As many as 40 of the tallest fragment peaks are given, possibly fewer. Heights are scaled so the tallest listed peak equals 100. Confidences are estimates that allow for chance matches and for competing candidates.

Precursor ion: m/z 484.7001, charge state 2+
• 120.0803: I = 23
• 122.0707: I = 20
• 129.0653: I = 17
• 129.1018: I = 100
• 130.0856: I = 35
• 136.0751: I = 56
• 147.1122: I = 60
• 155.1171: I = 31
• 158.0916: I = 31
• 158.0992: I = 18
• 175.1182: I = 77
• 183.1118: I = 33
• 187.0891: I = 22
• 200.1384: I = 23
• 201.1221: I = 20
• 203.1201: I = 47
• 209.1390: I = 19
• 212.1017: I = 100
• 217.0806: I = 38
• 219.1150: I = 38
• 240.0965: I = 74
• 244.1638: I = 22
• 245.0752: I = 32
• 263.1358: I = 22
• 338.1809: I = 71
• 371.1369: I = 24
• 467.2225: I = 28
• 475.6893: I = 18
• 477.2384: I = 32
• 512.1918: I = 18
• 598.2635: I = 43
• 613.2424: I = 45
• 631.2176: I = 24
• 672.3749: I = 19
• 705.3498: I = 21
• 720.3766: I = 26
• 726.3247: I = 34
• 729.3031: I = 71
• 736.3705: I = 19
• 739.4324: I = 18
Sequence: QE(-h2o)MMEYR
Posterior probability: 90%
Modifications: dehydration on E2 | Elemental formula: C40H61N11O13S2 | Bonds covered: 5 of 6 | From protein: Desmin (Des, P31001) | Observed mass: 967.386 Da
Labelled peaks: immonium Y = 136.0751; y1-NH3 = 158.0916; y1 = 175.1182; a2 = 212.1017; b2 = 240.0965; y2 = 338.1809; b3 = 371.1369; y3 = 467.2225; precursor-H2O^2 = 475.6893; y4 = 598.2635; b5 = 631.2176; y5 = 729.3031

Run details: The sample was sourced from Mus musculus. The study examines how pancreatic cancer-induced cachexia changes the active kinome of skeletal muscle. Mice received orthotopic pancreatic cancer cells or a sham surgery. Quadriceps muscle was collected when tumour-bearing mice showed cachexia and was profiled by kinase inhibitor bead enrichment and LC-MS/MS. The sample: strain: C57BL/6J; material: quadriceps muscle; extract: multiplexed kinase inhibitor bead enrichment. Protein cleavage by trypsin. Instrument used: Q Exactive HF. Fragmentation used: HCD.